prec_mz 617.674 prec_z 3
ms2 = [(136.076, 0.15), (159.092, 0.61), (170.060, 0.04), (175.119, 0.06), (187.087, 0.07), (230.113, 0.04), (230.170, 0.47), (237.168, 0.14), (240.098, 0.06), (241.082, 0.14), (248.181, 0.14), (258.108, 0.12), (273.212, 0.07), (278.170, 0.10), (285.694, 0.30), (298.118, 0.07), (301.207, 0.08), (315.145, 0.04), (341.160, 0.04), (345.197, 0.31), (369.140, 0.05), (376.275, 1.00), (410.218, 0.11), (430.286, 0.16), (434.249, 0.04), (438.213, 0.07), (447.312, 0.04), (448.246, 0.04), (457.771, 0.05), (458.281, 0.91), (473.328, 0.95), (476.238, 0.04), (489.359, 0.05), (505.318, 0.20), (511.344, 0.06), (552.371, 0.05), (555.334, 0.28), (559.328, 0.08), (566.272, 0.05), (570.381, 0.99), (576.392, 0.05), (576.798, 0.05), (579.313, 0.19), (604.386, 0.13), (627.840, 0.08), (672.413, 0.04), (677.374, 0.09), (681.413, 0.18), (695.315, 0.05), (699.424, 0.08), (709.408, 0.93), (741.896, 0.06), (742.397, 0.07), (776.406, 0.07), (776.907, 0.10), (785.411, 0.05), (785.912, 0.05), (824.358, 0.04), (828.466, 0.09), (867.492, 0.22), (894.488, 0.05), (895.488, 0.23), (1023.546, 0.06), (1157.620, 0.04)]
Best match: (+229.16)-DLPPGWQEEPPK(+229.16) (99%)
Mods: a TMT 6/10/11-plex tag on the N-terminus and a TMT 6/10/11-plex tag on K12; Molecular formula: C80[13C]8H133N17[15N]2O24; Monoisotopic mass: 1849.9980 Da; Backbone bonds with an ion: 10 of 11; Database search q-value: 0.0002; Neutral mass: 1850.000 Da
Fragment annotation: immonium W 159.092 | internal QE-CO 230.113 | whole tag 230.170 | y2²⁺ 237.168 | internal QE-H2O 240.098 | internal QE 258.108 | y3²⁺ 285.694 | internal WQ 315.145 | internal PGW 341.160 | b1 345.197 | y1 376.275 | a2 430.286 | internal PPGW 438.213 | b2 458.281 | y2 473.328 | y3-H2O 552.371 | b3 555.334 | internal PPGWQ 566.272 | y3 570.381 | y4-H2O 681.413 | internal PPGWQE 695.315 | y4 699.424 | b5 709.408 | y5 828.466 | a6 867.492 | b6 895.488 | b7 1023.546

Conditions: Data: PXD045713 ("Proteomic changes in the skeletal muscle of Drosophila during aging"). organism=Drosophila melanogaster. The proteins were cleaved with trypsin. Precursors were fragmented using HCD; instrument: Orbitrap Fusion.